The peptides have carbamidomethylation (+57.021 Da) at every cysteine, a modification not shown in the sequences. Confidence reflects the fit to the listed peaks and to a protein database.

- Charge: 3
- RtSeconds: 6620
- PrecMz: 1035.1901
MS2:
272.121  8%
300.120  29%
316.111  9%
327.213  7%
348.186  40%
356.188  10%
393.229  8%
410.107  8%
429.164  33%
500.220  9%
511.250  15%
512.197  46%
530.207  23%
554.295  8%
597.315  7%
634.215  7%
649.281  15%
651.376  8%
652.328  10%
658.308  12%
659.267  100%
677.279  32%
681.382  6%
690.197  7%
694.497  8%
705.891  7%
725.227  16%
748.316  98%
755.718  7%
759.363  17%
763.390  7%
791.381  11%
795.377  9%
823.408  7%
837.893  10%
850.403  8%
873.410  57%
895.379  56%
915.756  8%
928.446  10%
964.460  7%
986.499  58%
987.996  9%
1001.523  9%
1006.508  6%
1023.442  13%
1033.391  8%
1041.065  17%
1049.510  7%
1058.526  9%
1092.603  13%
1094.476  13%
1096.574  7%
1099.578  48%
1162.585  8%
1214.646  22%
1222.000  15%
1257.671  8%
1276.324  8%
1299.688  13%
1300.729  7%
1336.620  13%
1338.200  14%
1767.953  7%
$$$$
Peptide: [Acetyl]-ADAETFAFQAEINQLLSLIINTFYSNK
Probability: 99%
Competing matches: n/a
PTMs: acetylation on the N-terminus; Molecular formula: C142H215N33O45; Precursor mass error: -2.1 ppm; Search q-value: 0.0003; Measured neutral mass: 3102.548 Da
Fragment annotation:
a3 272.121
b3 300.120
int DAE 316.111
y3 348.186
b4 429.164
y4 511.250
b5-H2O 512.197
b5 530.207
a6 649.281
y5 658.308
b6-H2O 659.267
b6 677.279
b7 748.316
y6 759.363
y7 873.410
b8 895.379
y8 986.499
b9 1023.442
y18²⁺ 1041.065
b10 1094.476
y19-NH3²⁺ 1096.574
y9 1099.578
y11 1299.688
b12 1336.620
y23²⁺ 1338.200
y15 1767.953

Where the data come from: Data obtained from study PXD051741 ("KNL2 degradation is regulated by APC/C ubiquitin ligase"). The sample was sourced from Arabidopsis thaliana. Recorded for this sample: extract: IgG bead affinity purification, in-gel tryptic digest. Protease: trypsin. Acquisition was done on maXis.